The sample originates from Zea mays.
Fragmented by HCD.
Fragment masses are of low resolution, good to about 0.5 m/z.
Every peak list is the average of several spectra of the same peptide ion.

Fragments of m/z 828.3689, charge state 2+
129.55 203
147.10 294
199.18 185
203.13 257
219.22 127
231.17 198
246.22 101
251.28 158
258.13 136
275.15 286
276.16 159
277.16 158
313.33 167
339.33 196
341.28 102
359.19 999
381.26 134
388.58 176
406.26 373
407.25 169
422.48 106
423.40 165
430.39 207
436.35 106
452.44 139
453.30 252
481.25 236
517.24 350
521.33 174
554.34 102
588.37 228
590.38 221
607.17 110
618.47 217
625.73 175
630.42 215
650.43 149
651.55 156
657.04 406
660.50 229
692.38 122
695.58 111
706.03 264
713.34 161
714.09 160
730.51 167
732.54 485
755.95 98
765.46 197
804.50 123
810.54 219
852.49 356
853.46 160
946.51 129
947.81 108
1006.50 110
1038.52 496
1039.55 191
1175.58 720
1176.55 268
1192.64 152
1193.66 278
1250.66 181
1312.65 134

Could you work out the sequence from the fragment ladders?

The 2+ precursor ion, m/z 828.3689, has neutral mass 1654.723 Da.

The y ladder begins at 19.018 (water plus a proton) and is read from the C-terminus:
y1 147.10: +128.08 = K/Q
y2 246.22: +99.12 = V
y 406.26: +160.04 = a gap that could be C + G
y 521.33: +115.07 = D
y 650.43: +129.10 = E
y 765.46: +115.03 = D
y 852.49: +87.03 = S
y 1038.52: +186.03 = W
y 1175.58: +137.06 = H
y 1312.65: +137.07 = H
Last y ion to whole peptide (MH+): 343.08 = a gap, not read here

b ladder from the N-terminus, baseline proton = 1.007:
b2 231.17: +230.16 = a gap that could be D + D, or E + T, or M + V
b4 481.25: +250.08 = a gap that could be C + F, or C + M(+15.99), or H + L/I, or S + Y
b5 618.47: +137.22 = H
b6 804.50: +186.03 = W
b8 1006.50: +202.00 = a gap that could be A + M, or C + V, or D + S, or T + T
b10 1250.66: +244.16 = a gap that could be D + E, or F + P, or L/I + M, or M(+15.99) + P
Subtracting water and the last b ion from MH+: 387.06 = a gap, not read here

From b 231.17, y 1312.65 and the neutral mass: 112.92 = L/I

Sequence with mass gaps: [230.16]LHHWSDED[160.04]V(K/Q). L is written for L/I.

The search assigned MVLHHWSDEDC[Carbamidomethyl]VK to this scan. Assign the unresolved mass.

230.16 Da is MV, whose residues add up to 230.109.
160.04 Da is C[Carbamidomethyl], whose residues add up to 160.031.
Calculated mass 1654.723 Da; observed 1654.723 Da.

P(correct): 99%
Assigned peaks:
y1: 147.10
a2: 203.13
b2: 231.17
y2: 246.22
y3: 406.26
a4: 453.30
b4: 481.25
y4: 521.33
y9++: 588.37
a5: 590.38
b5: 618.47
y5: 650.43
y10++: 657.04
b11++: 706.03
y11++: 713.34
y6: 765.46
b6: 804.50
y7: 852.49
y7 isotope: 853.46
b8: 1006.50
y8: 1038.52
y8 isotope: 1039.55
y9: 1175.58
y9 isotope: 1176.55
b10: 1250.66
y10: 1312.65